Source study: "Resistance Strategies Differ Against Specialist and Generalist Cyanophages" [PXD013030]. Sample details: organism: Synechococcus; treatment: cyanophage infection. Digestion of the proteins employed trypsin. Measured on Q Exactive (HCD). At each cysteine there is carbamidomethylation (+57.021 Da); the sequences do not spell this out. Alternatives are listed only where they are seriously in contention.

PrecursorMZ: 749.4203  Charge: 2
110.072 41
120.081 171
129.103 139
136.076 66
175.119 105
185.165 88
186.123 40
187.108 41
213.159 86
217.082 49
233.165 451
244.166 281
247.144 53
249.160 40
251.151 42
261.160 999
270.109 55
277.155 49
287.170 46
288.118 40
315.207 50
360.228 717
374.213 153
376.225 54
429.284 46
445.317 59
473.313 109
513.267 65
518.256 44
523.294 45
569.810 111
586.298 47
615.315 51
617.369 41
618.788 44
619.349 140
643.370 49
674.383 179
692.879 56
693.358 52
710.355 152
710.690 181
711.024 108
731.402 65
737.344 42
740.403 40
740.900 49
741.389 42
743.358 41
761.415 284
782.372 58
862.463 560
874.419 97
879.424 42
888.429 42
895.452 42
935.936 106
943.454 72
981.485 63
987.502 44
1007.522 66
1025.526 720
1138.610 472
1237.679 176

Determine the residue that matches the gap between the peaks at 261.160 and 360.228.
The spacing comes out at 99.068. That corresponds to valine (V), residue mass 99.068.

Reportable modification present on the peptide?
None to report.

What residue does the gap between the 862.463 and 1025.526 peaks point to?
The spacing of 163.063 matches tyrosine (Y), whose residue mass is 163.063.

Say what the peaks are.
- y_2, 244.17
- y_4, 429.28
- y_7, 674.38
- y_8, 761.42
- y_9, 862.46
- y_10, 1025.53
- y_10^2, 513.27
- y_11, 1138.61
- y_11^2, 569.81
- y_12, 1237.68
- y_12^2, 619.35
- y_13^2, 692.88
- b_2, 261.16
- b_3, 360.23
- b_4, 473.31
- y_1-H2O, 129.10
- y_10-H2O, 1007.52
- a_2, 233.17
- a_4, 445.32
- precursor-NH3^2, 740.90
- VL-CO internal, 185.17
- GK internal, 186.12
- VL internal, 213.16
- FV internal, 247.14
- LY-CO internal, 249.16
- LY internal, 277.16
- TGK internal, 287.17
- VLY internal, 376.23
- FVLY internal, 523.29
- Imm-F, 120.08
- Imm-Y, 136.08

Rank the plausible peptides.
1. LFVLYTSGSTGKPK (0.99)

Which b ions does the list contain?
b2, b3 and b4.

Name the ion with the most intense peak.
That's b_2 at m/z 261.160, in other words the first 2 residues (LF), charge 1+.

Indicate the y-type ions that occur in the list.
y2, y4, y7, y8, y9, y10, y11, y12 and y13.